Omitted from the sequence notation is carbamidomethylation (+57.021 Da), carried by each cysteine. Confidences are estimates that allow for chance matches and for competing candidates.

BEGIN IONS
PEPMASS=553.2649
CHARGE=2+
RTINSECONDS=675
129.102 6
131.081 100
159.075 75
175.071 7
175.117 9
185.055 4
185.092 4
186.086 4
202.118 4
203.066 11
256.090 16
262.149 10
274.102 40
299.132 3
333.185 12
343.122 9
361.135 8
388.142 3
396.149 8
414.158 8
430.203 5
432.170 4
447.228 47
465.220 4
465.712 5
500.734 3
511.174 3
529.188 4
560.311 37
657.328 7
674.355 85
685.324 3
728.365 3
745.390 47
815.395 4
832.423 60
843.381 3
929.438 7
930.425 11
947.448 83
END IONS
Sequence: SADSANLNASR, probability 99%
Molecular formula: C42H72N16O19 | Theoretical neutral mass: 1104.5160 Da | Error: -0.6 ppm | Share of listed intensity explained: 95% | Bond coverage: 9 of 10 | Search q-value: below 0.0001 | Protein match: Putative folylpolyglutamate synthase (F25B5.6, Q09509) | Neutral mass: 1104.515 Da | Order not fixed by the main ion series: S1-A2
Annotation:
* 131.081 = a2
* 674.355 = y6
* 947.448 = y9
* 159.075 = b2
* 832.423 = y8
* 447.228 = y4
* 745.390 = y7
* 274.102 = b3
* 560.311 = y5
* 256.090 = b3-H2O
* 333.185 = y3
* 930.425 = y9-NH3
* 203.066 = internal DS
* 262.149 = y2
* 175.117 = y1
* 343.122 = b4-H2O
* 361.135 = b4
* 414.158 = b5-H2O
* 929.438 = y9-H2O
* 175.071 = internal DS-CO
* 657.328 = y6-NH3
* 465.712 = y9-NH3²⁺
* 430.203 = y4-NH3
* 432.170 = b5
* 185.055 = internal DS-H2O
* 186.086 = internal AN
* 815.395 = y8-NH3
* 465.220 = y9-H2O²⁺
* 529.188 = b6-NH3
* 728.365 = y7-NH3
* 388.142 = internal DSAN

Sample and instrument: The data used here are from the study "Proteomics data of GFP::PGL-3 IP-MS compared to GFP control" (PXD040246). Taxon: Caenorhabditis elegans. Experimental condition: material: embryos; treatment: heat stress (26 °C); extract: GFP-Trap immunoprecipitation. Peptides were produced with trypsin as the protease. The fragmentation method was HCD, and the measurements were made on Orbitrap Exploris 480.